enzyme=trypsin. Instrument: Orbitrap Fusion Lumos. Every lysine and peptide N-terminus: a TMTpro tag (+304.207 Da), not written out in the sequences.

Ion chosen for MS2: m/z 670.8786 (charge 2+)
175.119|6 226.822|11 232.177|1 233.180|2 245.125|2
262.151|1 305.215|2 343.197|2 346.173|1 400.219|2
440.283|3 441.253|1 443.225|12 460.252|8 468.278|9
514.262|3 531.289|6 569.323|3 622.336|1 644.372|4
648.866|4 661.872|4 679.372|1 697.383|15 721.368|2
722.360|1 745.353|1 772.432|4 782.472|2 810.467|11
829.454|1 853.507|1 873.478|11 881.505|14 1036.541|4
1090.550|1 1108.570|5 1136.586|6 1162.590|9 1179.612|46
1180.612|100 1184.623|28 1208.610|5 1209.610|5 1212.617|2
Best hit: YTQIAPTSR (secure)
Theoretical neutral mass: 1339.7421 Da; Mass error: +0.4 ppm; Intensity explained: 34%; Bonds covered: 7 of 8; Observed mass: 1339.743 Da; Stretches of unproven order: P6-T7
Explained peaks: [(175.119, "y1 +R"), (262.151, "y2 +S"), (460.252, "y4 +PT"), (531.289, "y5 +A"), (644.372, "y6 +I"), (772.432, "y7 +Q"), (873.478, "y8 +T"), (468.278, "b1 +Y"), (569.323, "b2 +T"), (697.383, "b3 +Q"), (810.467, "b4 +I"), (881.505, "b5 +A"), (245.125, "y2-NH3"), (346.173, "y3-NH3"), (443.225, "y4-NH3"), (514.262, "y5-NH3"), (679.372, "b3-H2O"), (440.283, "a1"), (782.472, "a4"), (853.507, "a5"), (661.872, "parent-H2O 2+"), (343.197, "internal TQI"), (305.215, "cleaved tag")]